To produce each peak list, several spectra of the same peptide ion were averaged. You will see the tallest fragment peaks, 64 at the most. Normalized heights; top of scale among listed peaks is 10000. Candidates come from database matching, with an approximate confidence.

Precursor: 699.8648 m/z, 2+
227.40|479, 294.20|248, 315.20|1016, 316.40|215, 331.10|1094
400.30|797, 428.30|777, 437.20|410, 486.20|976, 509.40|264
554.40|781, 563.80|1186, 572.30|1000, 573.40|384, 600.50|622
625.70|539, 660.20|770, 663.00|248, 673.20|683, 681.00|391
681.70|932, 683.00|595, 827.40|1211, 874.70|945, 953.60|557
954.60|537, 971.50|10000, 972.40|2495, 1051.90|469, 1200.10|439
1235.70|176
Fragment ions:
331.10  y3 +PSK
572.30  y6 +PGS
971.50  y10
486.20  y10(2+)
315.20  b3 +ISN
428.30  b4 +L
827.40  b8
554.40  y6-H2O
1235.70  b13-NH3
573.40  y6+i
972.40  y10+i
Proposed peptide: ISNLPSSQPGSPSK - 90%
Modifications: none
Formula: C59H99N17O22
Explained intensity: 64%
Backbone bonds with an ion: 4 of 13
From protein: Myosin type-2 heavy chain 2 (myo3, O14157)
Position in protein: 1411-1424
Organism: Schizosaccharomyces pombe

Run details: The specimen is from Schizosaccharomyces pombe. Fragment ions were generated by CID. Fragment tolerance: 0.5 m/z.